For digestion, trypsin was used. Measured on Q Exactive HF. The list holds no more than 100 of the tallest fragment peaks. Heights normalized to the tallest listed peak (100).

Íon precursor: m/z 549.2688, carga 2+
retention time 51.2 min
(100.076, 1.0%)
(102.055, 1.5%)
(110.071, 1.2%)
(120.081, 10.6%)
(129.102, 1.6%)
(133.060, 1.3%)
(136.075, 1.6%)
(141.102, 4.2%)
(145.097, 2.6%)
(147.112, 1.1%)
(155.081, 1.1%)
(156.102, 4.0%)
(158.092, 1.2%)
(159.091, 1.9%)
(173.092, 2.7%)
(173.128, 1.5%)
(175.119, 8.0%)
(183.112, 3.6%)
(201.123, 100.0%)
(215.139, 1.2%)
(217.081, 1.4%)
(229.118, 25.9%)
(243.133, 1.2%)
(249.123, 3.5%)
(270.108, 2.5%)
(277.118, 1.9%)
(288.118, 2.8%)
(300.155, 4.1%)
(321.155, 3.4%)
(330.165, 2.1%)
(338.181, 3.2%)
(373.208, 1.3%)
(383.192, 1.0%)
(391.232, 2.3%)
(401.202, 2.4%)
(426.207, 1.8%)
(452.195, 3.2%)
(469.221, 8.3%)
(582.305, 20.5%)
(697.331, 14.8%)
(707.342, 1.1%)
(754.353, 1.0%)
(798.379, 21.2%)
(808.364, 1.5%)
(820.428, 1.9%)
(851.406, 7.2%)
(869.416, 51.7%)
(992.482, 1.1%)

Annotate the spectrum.
136.075 (Imm-Y) | 145.097 (internal AT-CO) | 155.081 (internal AT-H2O) | 158.092 (y1-NH3) | 173.092 (internal AT) | 175.119 (y1) | 201.123 (a2) | 217.081 (internal TD) | 229.118 (b2) | 270.108 (internal ATD-H2O) | 288.118 (internal ATD) | 300.155 (b3) | 321.155 (y2-NH3) | 330.165 (internal TDI) | 338.181 (y2) | 373.208 (a4) | 383.192 (b4-H2O) | 401.202 (b4) | 426.207 (y7-H2O(2+)) | 452.195 (y3-NH3) | 469.221 (y3) | 582.305 (y4) | 697.331 (y5) | 798.379 (y6) | 851.406 (y7-H2O) | 869.416 (y7)

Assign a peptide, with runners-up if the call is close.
{"DIATDIMYR": "99%"}